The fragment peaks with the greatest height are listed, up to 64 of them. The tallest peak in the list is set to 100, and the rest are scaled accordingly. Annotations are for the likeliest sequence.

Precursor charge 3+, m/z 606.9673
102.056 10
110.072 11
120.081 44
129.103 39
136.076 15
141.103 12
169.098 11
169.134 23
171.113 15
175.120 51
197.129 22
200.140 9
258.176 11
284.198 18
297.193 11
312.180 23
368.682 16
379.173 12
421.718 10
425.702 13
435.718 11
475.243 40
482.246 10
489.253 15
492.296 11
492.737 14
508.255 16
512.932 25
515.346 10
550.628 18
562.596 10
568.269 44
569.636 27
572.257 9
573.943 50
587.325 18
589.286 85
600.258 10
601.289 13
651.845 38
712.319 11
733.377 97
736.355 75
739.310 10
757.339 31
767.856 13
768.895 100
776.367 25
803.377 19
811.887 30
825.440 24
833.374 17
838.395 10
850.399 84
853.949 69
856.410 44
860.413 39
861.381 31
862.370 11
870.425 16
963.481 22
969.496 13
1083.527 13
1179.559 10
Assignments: [(175.120, "y(1) +R"), (312.180, "y(2) +H"), (475.243, "y(3) +Y"), (589.286, "y(4) +N"), (736.355, "y(5) +F"), (368.682, "y(5)++"), (850.399, "y(6) +N"), (425.702, "y(6)++"), (963.481, "y(7) +L"), (482.246, "y(7)++"), (1179.559, "y(9) +SE"), (712.319, "y(11)++ +DE"), (776.367, "y(12)++ +K"), (811.887, "y(13)++ +A"), (860.413, "y(14)++ +P"), (573.943, "y(14)+++"), (197.129, "b(2) +VP"), (856.410, "b(8)"), (969.496, "b(9) +L"), (1083.527, "b(10) +N"), (572.257, "y(4)-NH3"), (833.374, "y(6)-NH3"), (767.856, "y(12)-NH3++"), (803.377, "y(13)-NH3++"), (838.395, "b(8)-H2O"), (169.134, "a(2)"), (601.289, "precursor-NH3+++"), (141.103, "internal PA-CO"), (169.098, "internal PA"), (200.140, "internal AK"), (297.193, "internal PAK"), (102.056, "E immonium"), (110.072, "H immonium"), (120.081, "F immonium"), (136.076, "Y immonium")]
Shortlist:
* VPAKDESELNFNYHR (99%)
Mods: none | Formula: C80H119N23O26 | Calculated mass: 1817.8697 Da | Mass error: +5.7 ppm | Cleavages seen: 12 of 14 | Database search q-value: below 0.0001 | Protein match: DNA-binding protein (DVU_2251, Q729U7) | Species: Nitratidesulfovibrio vulgaris

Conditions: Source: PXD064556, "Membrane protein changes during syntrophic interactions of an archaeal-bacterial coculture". Species listed for the study: Nitratidesulfovibrio vulgaris str. Hildenborough and Methanococcus maripaludis S2. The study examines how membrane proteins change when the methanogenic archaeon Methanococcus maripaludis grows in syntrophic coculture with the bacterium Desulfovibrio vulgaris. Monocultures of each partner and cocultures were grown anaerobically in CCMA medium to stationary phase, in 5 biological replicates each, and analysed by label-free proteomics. Proteolysis: trypsin. MS/MS on Orbitrap Exploris 480, fragmentation by HCD.